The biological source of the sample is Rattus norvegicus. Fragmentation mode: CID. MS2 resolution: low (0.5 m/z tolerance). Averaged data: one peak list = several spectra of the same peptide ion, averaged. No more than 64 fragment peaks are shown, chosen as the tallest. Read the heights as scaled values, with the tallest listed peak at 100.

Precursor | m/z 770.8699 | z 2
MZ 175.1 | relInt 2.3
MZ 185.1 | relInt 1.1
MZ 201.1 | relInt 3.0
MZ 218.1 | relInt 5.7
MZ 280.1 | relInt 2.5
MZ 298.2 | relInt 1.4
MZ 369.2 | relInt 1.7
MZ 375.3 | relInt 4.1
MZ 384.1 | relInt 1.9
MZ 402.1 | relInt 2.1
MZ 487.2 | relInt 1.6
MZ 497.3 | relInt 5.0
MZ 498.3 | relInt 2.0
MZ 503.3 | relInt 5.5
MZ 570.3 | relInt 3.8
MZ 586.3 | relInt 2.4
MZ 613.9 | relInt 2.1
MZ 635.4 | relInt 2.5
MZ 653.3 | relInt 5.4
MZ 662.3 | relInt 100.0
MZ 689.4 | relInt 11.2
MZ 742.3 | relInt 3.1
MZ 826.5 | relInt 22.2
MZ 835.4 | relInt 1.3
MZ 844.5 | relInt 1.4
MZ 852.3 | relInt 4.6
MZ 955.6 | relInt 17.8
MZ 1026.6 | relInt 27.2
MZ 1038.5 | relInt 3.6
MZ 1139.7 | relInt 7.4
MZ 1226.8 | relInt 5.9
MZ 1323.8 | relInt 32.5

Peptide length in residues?
The peptide is 13 residues long.

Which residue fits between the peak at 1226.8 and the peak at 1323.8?
They sit 97.0 apart, and that matches proline (P) (residue mass 97.1).

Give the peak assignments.
* 175.1 = y1 +R
* 375.3 = y3 +SI
* 503.3 = y4 +Q
* 689.4 = y5 +W
* 826.5 = y6 +H
* 955.6 = y7 +E
* 1026.6 = y8 +A
* 1139.7 = y9 +L
* 570.3 = y9++
* 1226.8 = y10 +S
* 613.9 = y10++
* 1323.8 = y11 +P
* 662.3 = y11++
* 742.3 = y12++ +C(cam)
* 218.1 = b2 +GC(cam)
* 402.1 = b4 +PS
* 586.3 = b6 +LA
* 852.3 = b8 +EH
* 1038.5 = b9 +W
* 653.3 = y11-H2O++
* 201.1 = b2-NH3
* 384.1 = b4-H2O
* 497.3 = b5-H2O

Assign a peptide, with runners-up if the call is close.
GC(cam)PSLAEHWQSIR
How sure: firm
Alternative assignments: -

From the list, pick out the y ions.
y1, y3, y4, y5, y6, y7, y8, y9, y10, y11 and y12.

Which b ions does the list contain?
b2, b4, b6, b8 and b9.

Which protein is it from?
Microsomal triglyceride transfer protein large subunit (Mttp, D4A1W8), residues 300 to 312.

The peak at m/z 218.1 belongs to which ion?
m/z 218.1 is labelled b2, which refers to the first 2 residues (GC), charge 1+.